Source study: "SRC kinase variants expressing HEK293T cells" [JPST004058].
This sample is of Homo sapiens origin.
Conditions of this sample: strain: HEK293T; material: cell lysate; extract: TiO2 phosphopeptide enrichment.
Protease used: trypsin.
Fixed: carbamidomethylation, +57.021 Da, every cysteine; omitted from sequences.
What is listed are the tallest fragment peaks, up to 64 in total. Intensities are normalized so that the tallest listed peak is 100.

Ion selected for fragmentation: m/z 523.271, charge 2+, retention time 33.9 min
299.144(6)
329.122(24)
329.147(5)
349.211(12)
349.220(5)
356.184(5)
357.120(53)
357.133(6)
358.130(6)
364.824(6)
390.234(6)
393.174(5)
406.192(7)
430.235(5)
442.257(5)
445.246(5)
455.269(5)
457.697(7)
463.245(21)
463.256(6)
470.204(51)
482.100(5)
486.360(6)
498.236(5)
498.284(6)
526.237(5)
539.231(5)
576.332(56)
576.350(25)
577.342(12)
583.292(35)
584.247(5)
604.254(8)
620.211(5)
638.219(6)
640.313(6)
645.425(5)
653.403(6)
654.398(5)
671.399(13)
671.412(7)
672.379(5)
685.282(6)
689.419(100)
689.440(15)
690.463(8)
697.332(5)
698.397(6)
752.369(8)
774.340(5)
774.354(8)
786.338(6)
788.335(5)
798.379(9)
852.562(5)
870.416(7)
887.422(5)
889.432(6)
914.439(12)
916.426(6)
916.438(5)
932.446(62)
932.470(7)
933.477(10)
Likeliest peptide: LY(+79.97)LLNTTK (99%)
Mods: phosphorylation on Y2
Monoisotopic mass: 1044.5257 Da
Bond coverage: 6 of 7
From protein: DNA mismatch repair protein Mlh1 (MLH1, P40692)
Labelled peaks:
ion	m/z
a2	329.122
y3	349.211
b2	357.120
y4-H2O	445.246
y4	463.256
b3	470.204
y5	576.332
b4	583.292
int. Y(+79.97)LLN	584.247
y6-H2O	671.412
y6	689.419
b5	697.332
b6	798.379
y7-H2O	914.439
y7	932.446